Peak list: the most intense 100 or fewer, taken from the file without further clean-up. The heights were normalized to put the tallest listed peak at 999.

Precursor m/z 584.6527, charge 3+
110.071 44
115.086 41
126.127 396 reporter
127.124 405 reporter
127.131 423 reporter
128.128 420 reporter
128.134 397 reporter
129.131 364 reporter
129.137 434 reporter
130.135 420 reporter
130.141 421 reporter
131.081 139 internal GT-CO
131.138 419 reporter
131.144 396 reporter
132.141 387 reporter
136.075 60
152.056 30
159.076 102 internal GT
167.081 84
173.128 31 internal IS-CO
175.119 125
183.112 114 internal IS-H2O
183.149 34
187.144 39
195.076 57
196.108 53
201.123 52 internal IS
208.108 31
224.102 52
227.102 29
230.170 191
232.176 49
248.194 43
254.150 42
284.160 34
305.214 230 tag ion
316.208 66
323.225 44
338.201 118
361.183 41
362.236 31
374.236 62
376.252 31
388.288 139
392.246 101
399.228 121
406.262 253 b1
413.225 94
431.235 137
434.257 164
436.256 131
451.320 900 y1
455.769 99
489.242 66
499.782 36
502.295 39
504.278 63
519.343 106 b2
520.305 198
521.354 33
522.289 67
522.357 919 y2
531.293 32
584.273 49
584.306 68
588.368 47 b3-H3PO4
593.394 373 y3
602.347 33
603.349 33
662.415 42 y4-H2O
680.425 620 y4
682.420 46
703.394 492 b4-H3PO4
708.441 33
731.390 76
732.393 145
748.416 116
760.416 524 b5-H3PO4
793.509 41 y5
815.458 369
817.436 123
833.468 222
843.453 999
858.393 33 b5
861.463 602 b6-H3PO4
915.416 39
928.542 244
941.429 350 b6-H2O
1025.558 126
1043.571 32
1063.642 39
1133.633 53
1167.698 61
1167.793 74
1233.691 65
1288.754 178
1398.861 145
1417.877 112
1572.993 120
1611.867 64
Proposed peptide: (+304.21)-TIS(+79.97)DGTISAAK(+304.21) - secure, 99%
Modified residues: a TMTpro tag on the N-terminus, phosphorylation on S3 and a TMTpro tag on K11; Precursor error: -0.0 ppm; Bond coverage: 8 of 10; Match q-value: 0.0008; Residues whose order the peaks leave open: S3-G5

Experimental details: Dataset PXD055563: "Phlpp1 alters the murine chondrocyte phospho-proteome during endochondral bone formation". The analysed material came from Mus musculus. Conditions of this sample: material: chondrocytes; extract: phosphopeptide enriched (Fe-NTA); fraction: 09. The protein sample was treated with trypsin for digestion. Instrument of acquisition: Orbitrap Fusion Lumos.